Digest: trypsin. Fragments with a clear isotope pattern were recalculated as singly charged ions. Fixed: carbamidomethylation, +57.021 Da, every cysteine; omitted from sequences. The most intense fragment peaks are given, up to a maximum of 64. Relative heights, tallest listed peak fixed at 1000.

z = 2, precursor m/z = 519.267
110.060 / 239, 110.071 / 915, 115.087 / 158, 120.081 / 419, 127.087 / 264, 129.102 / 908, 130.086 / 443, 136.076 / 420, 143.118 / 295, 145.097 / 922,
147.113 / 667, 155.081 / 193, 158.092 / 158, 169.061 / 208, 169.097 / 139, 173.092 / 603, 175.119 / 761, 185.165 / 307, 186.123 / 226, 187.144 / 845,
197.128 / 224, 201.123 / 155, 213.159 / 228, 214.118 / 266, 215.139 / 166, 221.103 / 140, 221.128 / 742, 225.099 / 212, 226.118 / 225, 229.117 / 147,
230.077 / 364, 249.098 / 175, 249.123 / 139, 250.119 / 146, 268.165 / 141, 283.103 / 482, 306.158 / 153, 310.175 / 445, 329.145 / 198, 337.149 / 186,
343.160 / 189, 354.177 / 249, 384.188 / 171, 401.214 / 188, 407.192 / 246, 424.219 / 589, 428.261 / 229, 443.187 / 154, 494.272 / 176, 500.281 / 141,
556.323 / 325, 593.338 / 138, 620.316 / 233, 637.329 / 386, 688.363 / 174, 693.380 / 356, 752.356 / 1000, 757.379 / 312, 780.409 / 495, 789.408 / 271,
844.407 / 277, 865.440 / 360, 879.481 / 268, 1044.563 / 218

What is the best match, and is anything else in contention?
ATIDNVNYK
Conf.: firm, 99%
Close rivals: none found

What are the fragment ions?
129.102 [y1-H2O+], 130.086 [y1-NH3+], 136.076 [imm(Y)], 145.097 [a2+], 147.113 [y1+], 155.081 [b2-H2O+], 173.092 [b2+], 268.165 [b3-H2O+], 310.175 [y2+], 329.145 [internal DNV], 343.160 [internal IDN], 407.192 [y3-NH3+], 424.219 [y3+], 443.187 [internal DNVN], 637.329 [y5+], 752.356 [y6+], 865.440 [y7+]

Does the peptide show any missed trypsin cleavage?
No site was missed.

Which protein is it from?
Probable 2-oxoglutarate dehydrogenase E1 component DHKTD1 homolog, mitochondrial (LOC118269921, A0A9R0F6R4, Spodoptera frugiperda), residues 72 to 80; number of other genes with the same peptide: 1.